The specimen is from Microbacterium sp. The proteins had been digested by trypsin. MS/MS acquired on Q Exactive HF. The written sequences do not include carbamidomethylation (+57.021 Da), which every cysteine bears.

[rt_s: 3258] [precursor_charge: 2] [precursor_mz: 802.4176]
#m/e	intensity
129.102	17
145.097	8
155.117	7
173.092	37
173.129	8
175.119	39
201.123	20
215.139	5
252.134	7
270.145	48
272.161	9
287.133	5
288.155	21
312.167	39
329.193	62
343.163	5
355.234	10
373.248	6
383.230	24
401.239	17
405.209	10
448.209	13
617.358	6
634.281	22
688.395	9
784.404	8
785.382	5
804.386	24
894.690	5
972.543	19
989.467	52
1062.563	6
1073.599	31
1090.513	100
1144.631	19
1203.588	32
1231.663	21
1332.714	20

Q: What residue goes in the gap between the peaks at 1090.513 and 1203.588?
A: Observed 113.075, residue mass 113.084, matched to leucine or isoleucine (L/I).

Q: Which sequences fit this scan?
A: LSSLITGQGIGEASDR
Confidence: near certain

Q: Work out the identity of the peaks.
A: [(175.119, "y(1)"), (448.209, "y(4)"), (634.281, "y(6)"), (804.386, "y(8)"), (989.467, "y(10)"), (1090.513, "y(11)"), (1203.588, "y(12)"), (201.123, "b(2)"), (288.155, "b(3)"), (401.239, "b(4)"), (270.145, "b(3)-H2O"), (383.230, "b(4)-H2O"), (173.129, "a(2)"), (373.248, "a(4)"), (215.139, "internal-IT"), (272.161, "internal-ITG"), (287.133, "internal-TGQ")]